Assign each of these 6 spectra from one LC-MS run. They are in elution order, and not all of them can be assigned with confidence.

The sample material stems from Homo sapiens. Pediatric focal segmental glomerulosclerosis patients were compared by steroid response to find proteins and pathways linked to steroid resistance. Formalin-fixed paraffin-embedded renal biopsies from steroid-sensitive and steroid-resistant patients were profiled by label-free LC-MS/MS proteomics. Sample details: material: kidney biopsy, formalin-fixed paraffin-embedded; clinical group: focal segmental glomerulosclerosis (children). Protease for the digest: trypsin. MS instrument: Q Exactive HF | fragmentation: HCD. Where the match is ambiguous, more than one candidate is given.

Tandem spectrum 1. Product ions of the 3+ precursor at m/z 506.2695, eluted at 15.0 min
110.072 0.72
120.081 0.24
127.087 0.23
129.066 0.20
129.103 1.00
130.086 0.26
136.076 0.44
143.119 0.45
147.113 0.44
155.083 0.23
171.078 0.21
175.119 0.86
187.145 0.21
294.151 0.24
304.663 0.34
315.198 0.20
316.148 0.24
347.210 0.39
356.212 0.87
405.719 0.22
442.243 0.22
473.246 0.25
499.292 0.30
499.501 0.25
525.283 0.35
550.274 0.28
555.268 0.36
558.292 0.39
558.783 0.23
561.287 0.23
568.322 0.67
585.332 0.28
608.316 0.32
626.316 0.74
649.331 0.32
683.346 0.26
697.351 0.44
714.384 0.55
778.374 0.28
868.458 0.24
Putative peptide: (fo)-RKPDTIEVQQM(ox)K
Assignment confidence: 0.35
Competing matches: RK(fo)PDTIEVQQM(ox)K (0.25)
Too few site-determining ions to place the modification firmly.
Annotated peaks (top candidate): 129.10 y1-H2O, 626.32 b5, 714.38 y6-CH4SO, 147.11 y1, 525.28 b4, 304.66 b5-H2O^2+, 649.33 y5, 608.32 b5-H2O, 778.37 y6, 550.27 y4, 130.09 y1-NH3, 868.46 b7, 294.15 y2

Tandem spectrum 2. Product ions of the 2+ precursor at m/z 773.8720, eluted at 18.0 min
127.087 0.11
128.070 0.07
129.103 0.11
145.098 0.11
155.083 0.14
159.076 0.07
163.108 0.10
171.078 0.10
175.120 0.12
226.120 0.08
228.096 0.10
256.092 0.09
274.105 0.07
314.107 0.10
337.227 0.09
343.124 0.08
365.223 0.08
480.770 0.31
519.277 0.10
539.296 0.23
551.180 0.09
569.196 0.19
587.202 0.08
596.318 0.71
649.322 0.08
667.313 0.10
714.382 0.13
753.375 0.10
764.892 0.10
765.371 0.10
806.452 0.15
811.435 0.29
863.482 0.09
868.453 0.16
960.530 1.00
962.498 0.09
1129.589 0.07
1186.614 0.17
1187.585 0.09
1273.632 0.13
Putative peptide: DGTSGH(ox)P(ox)GPIGPP(ox)GPR
Assignment confidence: 0.35
Annotated peaks: 596.32 y6, 539.30 y5, 1186.61 y12, 806.45 y8, 1273.63 y13, 175.12 y1, 863.48 y9, 256.09 b3-H2O, 365.22 int(PIGP), 343.12 b4-H2O, 274.11 b3, 1129.59 y11

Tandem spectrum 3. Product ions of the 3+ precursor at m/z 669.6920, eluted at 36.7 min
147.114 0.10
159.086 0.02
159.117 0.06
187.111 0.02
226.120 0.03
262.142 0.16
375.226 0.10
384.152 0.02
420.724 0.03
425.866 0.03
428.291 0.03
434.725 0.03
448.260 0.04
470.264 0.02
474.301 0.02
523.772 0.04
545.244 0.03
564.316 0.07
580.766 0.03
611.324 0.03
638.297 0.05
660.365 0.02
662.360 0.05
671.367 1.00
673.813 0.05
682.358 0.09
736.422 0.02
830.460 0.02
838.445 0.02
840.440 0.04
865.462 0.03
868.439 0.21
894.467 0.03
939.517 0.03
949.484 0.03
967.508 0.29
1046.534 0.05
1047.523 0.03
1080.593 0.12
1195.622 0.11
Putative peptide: no confident match

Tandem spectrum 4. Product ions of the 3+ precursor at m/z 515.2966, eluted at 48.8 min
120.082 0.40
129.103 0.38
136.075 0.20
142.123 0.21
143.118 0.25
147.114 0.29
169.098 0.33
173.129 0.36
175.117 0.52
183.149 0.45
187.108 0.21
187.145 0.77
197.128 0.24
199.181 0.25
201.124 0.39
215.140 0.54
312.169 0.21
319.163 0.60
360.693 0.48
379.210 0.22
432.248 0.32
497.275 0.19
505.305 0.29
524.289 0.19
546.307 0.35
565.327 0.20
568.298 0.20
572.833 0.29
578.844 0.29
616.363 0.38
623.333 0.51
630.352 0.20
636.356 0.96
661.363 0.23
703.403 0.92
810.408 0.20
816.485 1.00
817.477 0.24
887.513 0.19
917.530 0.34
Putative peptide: VDSLLENLEK(me)IEK
Assignment confidence: 0.25
Competing matches: VDSLLENLE(me)KIEK (0.05); VDSLLENLEKIE(me)K (0.05)
Too few site-determining ions to place the modification firmly.
Annotated peaks (top candidate): 129.10 y1-H2O, 147.11 y1, 187.11 a2, 565.33 y9^2+, 887.51 y7

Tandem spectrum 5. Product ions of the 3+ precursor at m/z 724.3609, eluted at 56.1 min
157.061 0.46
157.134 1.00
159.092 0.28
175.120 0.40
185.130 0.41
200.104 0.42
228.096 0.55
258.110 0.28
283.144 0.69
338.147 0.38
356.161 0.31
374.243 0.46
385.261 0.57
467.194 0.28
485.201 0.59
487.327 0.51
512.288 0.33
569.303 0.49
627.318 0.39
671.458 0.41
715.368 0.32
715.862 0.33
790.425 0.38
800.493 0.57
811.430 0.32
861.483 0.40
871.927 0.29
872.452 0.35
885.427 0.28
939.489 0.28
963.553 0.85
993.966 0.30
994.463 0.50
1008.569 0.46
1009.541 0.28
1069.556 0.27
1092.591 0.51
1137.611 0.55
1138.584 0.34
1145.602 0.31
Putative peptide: ALDEYYDK(fo)HFTEFVPLR
Assignment confidence: 0.35
Annotated peaks: 157.13 a2, 385.26 y3, 994.46 y15^2+ isotope, 1008.57 y8, 185.13 b2, 861.48 y7, 175.12 y1, 1145.60 y9, 993.97 y15^2+, 871.93 y13^2+

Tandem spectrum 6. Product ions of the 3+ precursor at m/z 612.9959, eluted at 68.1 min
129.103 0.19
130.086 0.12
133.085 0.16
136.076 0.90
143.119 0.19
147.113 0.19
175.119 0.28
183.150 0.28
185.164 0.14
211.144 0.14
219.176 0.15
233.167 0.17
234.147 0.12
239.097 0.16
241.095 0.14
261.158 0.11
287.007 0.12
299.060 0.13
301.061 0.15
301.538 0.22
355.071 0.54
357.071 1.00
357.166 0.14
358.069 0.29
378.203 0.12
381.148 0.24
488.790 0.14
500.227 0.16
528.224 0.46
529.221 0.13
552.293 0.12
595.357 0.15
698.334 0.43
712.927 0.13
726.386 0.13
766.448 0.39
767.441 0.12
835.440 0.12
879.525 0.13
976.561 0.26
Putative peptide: (fo)-HSQFIGYPITLYLEK
Assignment confidence: 0.65
Competing matches: (fo)-HSQFLGYPITLYLEK (0.25)
Mass alone cannot separate the I and L versions.
Annotated peaks (top candidate): 136.08 Imm-Y, 528.22 b4, 698.33 b6, 766.45 y6, 976.56 y8, 381.15 b3, 147.11 y1, 129.10 y1-H2O, 500.23 a4, 488.79 y8^2+, 879.53 y7, 378.20 int(TLY), 552.29 y4, 130.09 y1-NH3